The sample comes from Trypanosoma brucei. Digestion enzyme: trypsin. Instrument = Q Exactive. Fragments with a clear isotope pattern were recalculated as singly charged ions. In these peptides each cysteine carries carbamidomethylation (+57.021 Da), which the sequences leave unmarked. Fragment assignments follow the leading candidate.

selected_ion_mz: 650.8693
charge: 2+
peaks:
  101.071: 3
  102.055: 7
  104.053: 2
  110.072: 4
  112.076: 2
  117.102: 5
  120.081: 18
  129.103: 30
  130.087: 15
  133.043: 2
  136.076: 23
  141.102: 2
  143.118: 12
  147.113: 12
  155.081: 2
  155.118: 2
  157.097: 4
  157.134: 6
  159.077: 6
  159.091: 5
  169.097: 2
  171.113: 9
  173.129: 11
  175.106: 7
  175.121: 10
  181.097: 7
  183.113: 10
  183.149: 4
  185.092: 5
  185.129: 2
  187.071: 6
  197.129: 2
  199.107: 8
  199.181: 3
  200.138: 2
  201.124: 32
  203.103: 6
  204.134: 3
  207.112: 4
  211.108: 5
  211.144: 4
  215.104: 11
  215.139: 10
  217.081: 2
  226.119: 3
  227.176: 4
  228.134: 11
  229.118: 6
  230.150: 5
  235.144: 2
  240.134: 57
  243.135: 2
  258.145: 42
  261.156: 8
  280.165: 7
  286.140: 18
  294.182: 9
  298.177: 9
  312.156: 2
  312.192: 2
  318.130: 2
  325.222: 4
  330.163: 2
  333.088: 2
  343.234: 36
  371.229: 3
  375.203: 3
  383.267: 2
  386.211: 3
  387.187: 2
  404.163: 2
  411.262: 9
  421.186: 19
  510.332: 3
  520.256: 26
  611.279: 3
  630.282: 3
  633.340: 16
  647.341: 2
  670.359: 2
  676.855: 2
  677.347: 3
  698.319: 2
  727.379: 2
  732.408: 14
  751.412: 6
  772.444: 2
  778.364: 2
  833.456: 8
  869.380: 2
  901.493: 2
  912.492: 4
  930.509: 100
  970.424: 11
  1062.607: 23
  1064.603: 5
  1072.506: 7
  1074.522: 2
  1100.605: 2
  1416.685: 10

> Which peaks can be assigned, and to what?
y1 +K = 147.113, y2 +N = 261.156, y3 +C = 421.186, y4 +V = 520.256, y5 +I = 633.340, y6 +V = 732.408, y7 +T = 833.456, y8 +P = 930.509, y10 +GL = 1100.605, b2 +LS = 201.124, b3 +G = 258.145, b4 +L = 371.229, y1-18 = 129.103, y1-17 = 130.087, y3-17 = 404.163, y8-18 = 912.492, b2-18 = 183.113, b3-18 = 240.134, a2 = 173.129, a3 = 230.150, a4 = 343.234, int(GL-28) = 143.118, int(GL) = 171.113, int(PT-18) = 181.097, int(LP-28) = 183.149, int(PT) = 199.107, int(LP) = 211.144, int(PTV-18) = 280.165, int(LPT-18) = 294.182, int(PTV) = 298.177, int(LPT) = 312.192, int(LPTV) = 411.262, int(PTVIV) = 510.332, int(PTVIVC) = 670.359, immonium C(cam) = 133.043

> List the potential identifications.
* LSGLPTVIVCNK (prob. 99%)

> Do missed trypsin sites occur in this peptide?
Count: 0.

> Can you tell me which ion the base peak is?
The ion y8 gives the peak at m/z 930.509; it corresponds to the last 8 residues (PTVIVCNK), charge 1+.